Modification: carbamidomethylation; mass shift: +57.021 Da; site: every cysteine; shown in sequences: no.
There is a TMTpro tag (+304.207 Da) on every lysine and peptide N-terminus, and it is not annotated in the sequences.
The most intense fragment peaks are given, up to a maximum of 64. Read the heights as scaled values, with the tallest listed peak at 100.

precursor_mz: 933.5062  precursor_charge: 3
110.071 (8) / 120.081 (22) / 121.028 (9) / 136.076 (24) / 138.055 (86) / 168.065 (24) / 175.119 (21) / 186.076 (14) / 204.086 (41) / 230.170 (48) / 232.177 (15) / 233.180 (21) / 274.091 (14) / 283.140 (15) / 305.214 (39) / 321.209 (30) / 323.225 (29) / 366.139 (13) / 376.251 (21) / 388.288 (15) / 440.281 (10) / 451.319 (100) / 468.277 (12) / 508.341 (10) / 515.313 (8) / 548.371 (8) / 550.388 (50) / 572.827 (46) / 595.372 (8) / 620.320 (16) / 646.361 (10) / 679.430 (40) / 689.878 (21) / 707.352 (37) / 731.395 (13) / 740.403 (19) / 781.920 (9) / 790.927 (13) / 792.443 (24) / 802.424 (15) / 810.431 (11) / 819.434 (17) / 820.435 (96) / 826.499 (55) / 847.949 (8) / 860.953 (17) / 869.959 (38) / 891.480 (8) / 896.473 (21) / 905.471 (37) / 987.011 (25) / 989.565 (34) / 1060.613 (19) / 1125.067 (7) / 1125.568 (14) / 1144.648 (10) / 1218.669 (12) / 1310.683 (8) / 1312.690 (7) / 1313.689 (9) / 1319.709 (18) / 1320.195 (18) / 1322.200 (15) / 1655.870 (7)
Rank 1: YKEDFSTTGTAYFEVK (99%)
Formula: C111[13C]21H199N21[15N]6O38
Theoretical neutral mass: 2797.4996 Da
Matched intensity: 50%
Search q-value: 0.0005
Protein: Complement C5 (C5, P01031)
Position in protein: 205-220
Organism: Homo sapiens
Precursor neutral mass: 2797.497 Da
Order not fixed by the main ion series: K2-E3
Fragment assignments:
- 120.081: Imm-F
- 136.076: Imm-Y
- 305.214: tag ion
- 440.281: a1
- 451.319: y1
- 468.277: b1
- 515.313: b3++
- 550.388: y2
- 572.827: b4++
- 646.361: b5++
- 679.430: y3
- 689.878: b6++
- 731.395: b7-H2O++
- 740.403: b7++
- 781.920: b8-H2O++
- 790.927: b8++
- 810.431: b9-H2O++
- 819.434: b9++
- 826.499: y4
- 860.953: b10-H2O++
- 869.959: b10++
- 896.473: b11-H2O++
- 905.471: b11++
- 987.011: b12++
- 989.565: y5
- 1125.067: b14++
- 1125.568: b14++ isotope
- 1144.648: b4
- 1218.669: y8
- 1319.709: y9

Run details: The biological material was derived from Homo sapiens. Peptides were generated by digestion with trypsin. Fragmentation: HCD; instrument: Orbitrap Exploris 480.